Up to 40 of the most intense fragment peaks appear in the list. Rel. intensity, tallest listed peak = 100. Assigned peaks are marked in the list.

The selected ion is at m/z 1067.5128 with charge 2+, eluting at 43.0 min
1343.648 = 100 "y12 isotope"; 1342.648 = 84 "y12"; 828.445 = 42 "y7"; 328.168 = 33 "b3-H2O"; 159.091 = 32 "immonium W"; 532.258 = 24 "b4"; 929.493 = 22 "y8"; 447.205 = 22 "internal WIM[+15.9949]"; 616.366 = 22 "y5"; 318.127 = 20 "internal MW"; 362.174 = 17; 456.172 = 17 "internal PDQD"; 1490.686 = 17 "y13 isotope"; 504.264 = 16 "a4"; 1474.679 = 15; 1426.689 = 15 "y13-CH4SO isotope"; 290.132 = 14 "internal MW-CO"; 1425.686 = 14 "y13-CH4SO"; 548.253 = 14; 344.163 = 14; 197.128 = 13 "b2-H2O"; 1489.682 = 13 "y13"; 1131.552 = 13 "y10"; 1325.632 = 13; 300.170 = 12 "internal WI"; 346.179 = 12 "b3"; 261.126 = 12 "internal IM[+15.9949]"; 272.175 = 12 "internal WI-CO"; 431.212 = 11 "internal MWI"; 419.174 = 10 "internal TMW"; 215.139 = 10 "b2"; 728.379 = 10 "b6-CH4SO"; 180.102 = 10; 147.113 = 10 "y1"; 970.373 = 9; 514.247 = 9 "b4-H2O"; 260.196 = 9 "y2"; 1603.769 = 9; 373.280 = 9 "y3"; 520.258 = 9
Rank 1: LTMWIM[+15.9949]PNSDTPDQDLLK
Assignment confidence: 99%
Not ruled out: none
Chemical formula: C93H148N22O31S2 | Monoisotopic mass: 2133.0122 Da | Intensity explained: 86% | Bond coverage: 12 of 17 | Species: Acetivibrio thermocellus | Precursor neutral mass: 2133.011 Da | Order not fixed by the main ion series: L1-T2, P7-N8, S9-D10, P12-D13, Q14-D15

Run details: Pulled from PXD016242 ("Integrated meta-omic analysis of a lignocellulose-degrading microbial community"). Recorded for this sample: organism: SEM1b microbial consortium (Ruminiclostridium thermocellum, Coprothermobacter proteolyticus, Methanothermobacter thermautotrophicus and others); material: cells from culture; medium: spruce cellulose medium; time: 13 h. Cleavage enzyme: trypsin. Instrument: Q Exactive; fragmentation: HCD.